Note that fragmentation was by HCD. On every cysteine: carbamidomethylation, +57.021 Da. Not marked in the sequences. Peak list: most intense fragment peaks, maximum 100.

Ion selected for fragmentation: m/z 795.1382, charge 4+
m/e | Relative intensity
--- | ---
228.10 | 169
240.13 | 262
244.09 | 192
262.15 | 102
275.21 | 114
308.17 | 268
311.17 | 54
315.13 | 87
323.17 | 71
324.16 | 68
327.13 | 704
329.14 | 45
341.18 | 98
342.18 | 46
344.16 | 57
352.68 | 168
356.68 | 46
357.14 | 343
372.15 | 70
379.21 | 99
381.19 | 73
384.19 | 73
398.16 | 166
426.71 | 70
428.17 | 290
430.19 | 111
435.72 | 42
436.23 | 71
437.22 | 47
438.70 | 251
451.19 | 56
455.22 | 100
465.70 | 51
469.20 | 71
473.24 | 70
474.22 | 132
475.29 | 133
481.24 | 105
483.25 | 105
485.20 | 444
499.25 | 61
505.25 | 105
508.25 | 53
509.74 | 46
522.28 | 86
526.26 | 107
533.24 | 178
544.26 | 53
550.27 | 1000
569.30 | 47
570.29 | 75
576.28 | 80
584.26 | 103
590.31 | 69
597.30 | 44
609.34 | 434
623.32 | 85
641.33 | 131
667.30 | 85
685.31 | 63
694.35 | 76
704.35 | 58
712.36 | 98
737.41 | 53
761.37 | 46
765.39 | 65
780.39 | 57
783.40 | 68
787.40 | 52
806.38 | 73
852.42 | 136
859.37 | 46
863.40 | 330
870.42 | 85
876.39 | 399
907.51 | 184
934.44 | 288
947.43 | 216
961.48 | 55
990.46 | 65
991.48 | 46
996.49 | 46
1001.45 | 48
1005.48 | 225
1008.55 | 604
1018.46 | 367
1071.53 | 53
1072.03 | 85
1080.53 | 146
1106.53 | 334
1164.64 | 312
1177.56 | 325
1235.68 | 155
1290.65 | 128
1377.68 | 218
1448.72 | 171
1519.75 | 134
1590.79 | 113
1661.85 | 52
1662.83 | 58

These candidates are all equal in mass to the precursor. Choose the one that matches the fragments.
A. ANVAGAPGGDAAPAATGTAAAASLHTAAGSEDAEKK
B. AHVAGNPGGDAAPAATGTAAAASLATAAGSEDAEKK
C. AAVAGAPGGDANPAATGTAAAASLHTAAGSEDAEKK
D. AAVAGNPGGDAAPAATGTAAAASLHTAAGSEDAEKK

Result: B, AHVAGNPGGDAAPAATGTAAAASLATAAGSEDAEKK. Totals of matched b and y ions: 8 for A, 31 for B, 8 for C and 8 for D.

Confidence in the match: 99%
Identified fragments: 240.13 (internal AAP) | 244.09 (internal GDA) | 275.21 (y(2)+) | 308.17 (b(3)+) | 311.17 (internal AAPA) | 315.13 (internal GDAA) | 324.16 (b(7)++) | 327.13 (internal PGGD) | 341.18 (internal PAAT) | 344.16 (b(8)-NH3++) | 352.68 (b(8)++) | 379.21 (b(4)+) | 381.19 (b(9)++) | 398.16 (internal PGGDA) | 430.19 (b(10)-NH3++) | 436.23 (b(5)+) | 438.70 (b(10)++) | 465.70 (b(11)-NH3++) | 474.22 (b(11)++) | 475.29 (y(4)+) | 499.25 (internal PAATGT) | 509.74 (b(12)++) | 522.28 (a(6)+) | 533.24 (b(6)-NH3+) | 550.27 (b(6)+) | 590.31 (y(5)+) | 704.35 (b(8)+) | 761.37 (b(9)+) | 806.38 (y(7)+) | 859.37 (b(10)-NH3+) | 863.40 (y(8)+) | 876.39 (b(10)+) | 934.44 (y(9)+) | 947.43 (b(11)+) | 996.49 (y(22)++) | 1001.45 (b(12)-NH3+) | 1005.48 (y(10)+) | 1018.46 (b(12)+) | 1071.53 (y(24)-H2O++) | 1072.03 (y(24)-NH3++) | 1080.53 (y(24)++) | 1106.53 (y(11)+) | 1177.56 (y(12)+) | 1290.65 (y(13)+) | 1377.68 (y(14)+) | 1448.72 (y(15)+) | 1519.75 (y(16)+) | 1590.79 (y(17)+)